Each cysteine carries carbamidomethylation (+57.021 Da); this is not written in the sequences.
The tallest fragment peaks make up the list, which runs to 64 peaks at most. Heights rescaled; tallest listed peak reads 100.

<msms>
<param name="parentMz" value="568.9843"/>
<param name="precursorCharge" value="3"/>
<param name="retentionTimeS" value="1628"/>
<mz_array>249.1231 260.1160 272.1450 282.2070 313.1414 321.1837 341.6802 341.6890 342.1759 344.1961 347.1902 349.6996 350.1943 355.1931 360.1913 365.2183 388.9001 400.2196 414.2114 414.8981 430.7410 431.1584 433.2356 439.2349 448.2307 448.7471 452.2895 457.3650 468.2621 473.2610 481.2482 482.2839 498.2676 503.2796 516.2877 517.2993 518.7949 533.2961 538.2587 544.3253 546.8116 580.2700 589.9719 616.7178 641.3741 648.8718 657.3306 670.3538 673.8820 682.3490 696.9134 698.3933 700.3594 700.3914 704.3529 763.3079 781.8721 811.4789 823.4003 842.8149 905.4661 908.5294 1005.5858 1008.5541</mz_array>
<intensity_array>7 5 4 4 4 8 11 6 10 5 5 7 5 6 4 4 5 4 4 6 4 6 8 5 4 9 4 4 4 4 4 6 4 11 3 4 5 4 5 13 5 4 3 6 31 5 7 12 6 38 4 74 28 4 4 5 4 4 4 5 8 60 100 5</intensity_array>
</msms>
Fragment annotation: y6^2+ 321.1837; b8-H2O^2+ 341.6802; b8-NH3^2+ 342.1759; b4 344.1961; y7^2+ 349.6996; internal-PPIG 365.2183; b6-H2O 498.2676; b6 516.2877; y5 544.3253; y11^2+ 546.8116; y6 641.3741; b8-H2O 682.3490; y7 698.3933; b8 700.3594; y8 811.4789; y9 908.5294; y10 1005.5858
Possible peptides:
* KAGSATPSPPIGPALGQR	near certain
Modifications: none
Calculated mass: 1703.9319 Da
Error: -0.5 ppm
Bond coverage: 9 of 17
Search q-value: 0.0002
Precursor neutral mass: 1703.931 Da
Cleavage: one end was not made by the enzyme

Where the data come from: The sample was taken from Caulobacter vibrioides NA1000. The sample: strain: NA1000; medium: PYE. Digestion of the proteins employed trypsin. Tandem mass spectra were obtained on timsTOF Pro.